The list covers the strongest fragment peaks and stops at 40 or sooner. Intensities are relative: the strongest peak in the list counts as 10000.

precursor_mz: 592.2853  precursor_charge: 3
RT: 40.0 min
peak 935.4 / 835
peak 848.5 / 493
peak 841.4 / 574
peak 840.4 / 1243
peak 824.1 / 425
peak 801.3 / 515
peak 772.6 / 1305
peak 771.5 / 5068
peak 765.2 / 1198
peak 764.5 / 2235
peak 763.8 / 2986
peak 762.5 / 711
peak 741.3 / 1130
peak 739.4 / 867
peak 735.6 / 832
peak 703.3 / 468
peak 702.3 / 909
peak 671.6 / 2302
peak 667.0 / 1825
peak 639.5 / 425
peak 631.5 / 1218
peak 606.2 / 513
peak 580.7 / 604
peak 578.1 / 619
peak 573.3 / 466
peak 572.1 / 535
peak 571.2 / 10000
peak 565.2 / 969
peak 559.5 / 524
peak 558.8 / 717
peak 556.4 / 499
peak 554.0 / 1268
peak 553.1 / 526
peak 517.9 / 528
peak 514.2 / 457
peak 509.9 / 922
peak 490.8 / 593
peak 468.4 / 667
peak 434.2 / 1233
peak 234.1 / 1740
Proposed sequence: TM(ox)GHAGAVVSGGKGDAESK
ID confidence: 99%
Mods: oxidation on M2 | Calculated mass: 1773.8316 Da | Mass error: +1.4 ppm | Matched intensity: 70% | Backbone bonds with an ion: 11 of 18 | Residues whose order the peaks leave open: T1-M2, A7-V8, G11-K13, G14-D15, A16-E17, S18-K19
Marked peaks: {"234.1": "y2", "434.2": "y4", "468.4": "y10++", "509.9": "y17+++", "514.2": "b5", "517.9": "y11++", "571.2": "b6", "572.1": "b6 isotope", "606.2": "y6", "631.5": "y14++", "667.0": "y15++", "671.6": "b15++", "735.6": "y16++", "741.3": "b8", "762.5": "b17-H2O++", "763.8": "y17++", "771.5": "b17++", "840.4": "b9", "841.4": "b9 isotope", "848.5": "y9", "935.4": "y10"}

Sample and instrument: Digestion enzyme: trypsin. Run on LTQ Orbitrap, fragmented with CID. Expect fragment mass errors of up to 0.5 m/z.